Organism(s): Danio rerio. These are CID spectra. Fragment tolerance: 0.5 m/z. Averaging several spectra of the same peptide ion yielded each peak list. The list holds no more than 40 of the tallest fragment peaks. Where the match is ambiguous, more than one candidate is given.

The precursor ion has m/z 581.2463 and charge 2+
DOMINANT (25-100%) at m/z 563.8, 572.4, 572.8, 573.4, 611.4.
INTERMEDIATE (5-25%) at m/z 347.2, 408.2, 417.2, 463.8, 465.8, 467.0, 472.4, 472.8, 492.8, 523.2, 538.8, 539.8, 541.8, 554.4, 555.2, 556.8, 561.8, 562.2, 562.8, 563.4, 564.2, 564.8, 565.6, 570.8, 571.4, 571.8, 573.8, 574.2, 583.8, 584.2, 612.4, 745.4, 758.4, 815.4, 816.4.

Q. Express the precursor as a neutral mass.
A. That works out to 1160.478 Da: (m/z − 1.00728) × 2.

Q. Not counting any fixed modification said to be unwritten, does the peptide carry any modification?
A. Yes. Modification list: carbamidomethylation on C1.

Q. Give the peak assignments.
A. 417.2 = y5 | 554.4 = y6 | 611.4 = y7 | 758.4 = y8 | 815.4 = y9 | 408.2 = y9 2+ | 472.8 = y10 2+ | 347.2 = b3 | 745.4 = b7 | 523.2 = a5 | 572.4 = precursor-H2O 2+ | 612.4 = y7 13C | 816.4 = y9 13C

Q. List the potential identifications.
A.
  C[Carbamidomethyl]GEGFGHGGGAR [very high, 99%]